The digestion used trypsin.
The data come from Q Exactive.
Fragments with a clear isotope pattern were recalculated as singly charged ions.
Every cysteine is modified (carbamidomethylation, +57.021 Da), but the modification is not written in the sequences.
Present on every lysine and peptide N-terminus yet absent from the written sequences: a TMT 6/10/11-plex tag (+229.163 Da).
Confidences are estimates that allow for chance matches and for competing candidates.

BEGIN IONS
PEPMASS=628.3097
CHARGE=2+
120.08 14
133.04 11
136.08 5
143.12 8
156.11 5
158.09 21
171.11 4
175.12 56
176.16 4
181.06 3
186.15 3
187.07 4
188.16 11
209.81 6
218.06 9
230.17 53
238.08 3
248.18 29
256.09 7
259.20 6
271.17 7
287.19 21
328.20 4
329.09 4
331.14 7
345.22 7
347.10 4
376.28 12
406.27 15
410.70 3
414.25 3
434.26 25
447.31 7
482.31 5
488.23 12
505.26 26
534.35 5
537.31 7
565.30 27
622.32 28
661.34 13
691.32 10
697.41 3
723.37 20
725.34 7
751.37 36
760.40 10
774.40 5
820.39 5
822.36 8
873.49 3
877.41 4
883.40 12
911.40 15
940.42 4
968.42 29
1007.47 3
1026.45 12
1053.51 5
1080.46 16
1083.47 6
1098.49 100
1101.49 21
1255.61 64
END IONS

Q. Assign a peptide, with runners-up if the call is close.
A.
* GFMGECGLR: firm

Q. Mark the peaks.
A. 120.08 (imm. F) | 133.04 (imm. C(cam)) | 143.12 (int GL-CO) | 158.09 (y1-NH3) | 171.11 (int GL) | 175.12 (y1) | 187.07 (int GE) | 218.06 (int CG) | 230.17 (tag ion) | 259.20 (a1) | 271.17 (y2-NH3) | 287.19 (b1) | 328.20 (y3-NH3) | 329.09 (int GEC-H2O) | 331.14 (int CGL) | 345.22 (y3) | 347.10 (int GEC) | 406.27 (a2) | 434.26 (b2) | 488.23 (y4-NH3) | 505.26 (y4) | 537.31 (a3) | 565.30 (b3) | 622.32 (b4) | 691.32 (y6) | 723.37 (a5) | 751.37 (b5) | 822.36 (y7) | 883.40 (a6) | 911.40 (b6) | 940.42 (a7) | 968.42 (b7) | 1255.61 (precursor)